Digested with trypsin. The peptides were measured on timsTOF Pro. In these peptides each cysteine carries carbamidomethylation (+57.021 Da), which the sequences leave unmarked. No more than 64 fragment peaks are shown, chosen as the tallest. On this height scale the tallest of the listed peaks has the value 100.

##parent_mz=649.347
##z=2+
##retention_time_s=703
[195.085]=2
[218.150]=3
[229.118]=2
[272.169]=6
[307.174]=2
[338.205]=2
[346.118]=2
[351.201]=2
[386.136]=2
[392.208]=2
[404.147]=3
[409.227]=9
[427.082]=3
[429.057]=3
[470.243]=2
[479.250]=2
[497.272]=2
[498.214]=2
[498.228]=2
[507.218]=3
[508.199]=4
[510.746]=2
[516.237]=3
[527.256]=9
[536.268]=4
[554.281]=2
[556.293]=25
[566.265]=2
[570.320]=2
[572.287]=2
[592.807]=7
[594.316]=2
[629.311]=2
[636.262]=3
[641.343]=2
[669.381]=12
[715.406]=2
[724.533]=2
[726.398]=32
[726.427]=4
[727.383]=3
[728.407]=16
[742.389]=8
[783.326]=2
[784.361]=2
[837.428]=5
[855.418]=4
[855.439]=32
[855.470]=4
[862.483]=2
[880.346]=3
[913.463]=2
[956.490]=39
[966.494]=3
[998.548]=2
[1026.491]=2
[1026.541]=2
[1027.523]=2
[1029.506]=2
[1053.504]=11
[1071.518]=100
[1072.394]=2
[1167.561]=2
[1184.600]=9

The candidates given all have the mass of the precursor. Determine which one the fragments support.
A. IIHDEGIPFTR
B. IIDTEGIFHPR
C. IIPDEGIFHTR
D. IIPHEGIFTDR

The answer is B, IIDTEGIFHPR. Matched fragment ions of the b and y series: 4 for A, 15 for B, 4 for C and 4 for D.

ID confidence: 99%
Peak assignments: 272.169 is y2+ | 409.227 is y3+ | 556.293 is y4+ | 669.381 is y5+ | 726.398 is y6+ | 855.439 is y7+ | 956.490 is y8+ | 1071.518 is y9+ | 536.268 is y9++ | 1184.600 is y10+ | 592.807 is y10++ | 572.287 is b5+ | 629.311 is b6+ | 742.389 is b7+ | 1026.541 is b9+ | 392.208 is y3-NH3+ | 837.428 is y7-H2O+ | 470.243 is y8-NH3++ | 1053.504 is y9-H2O+ | 527.256 is y9-H2O++ | 1167.561 is y10-NH3+ | 554.281 is b5-H2O+ | 229.118 is internal-ID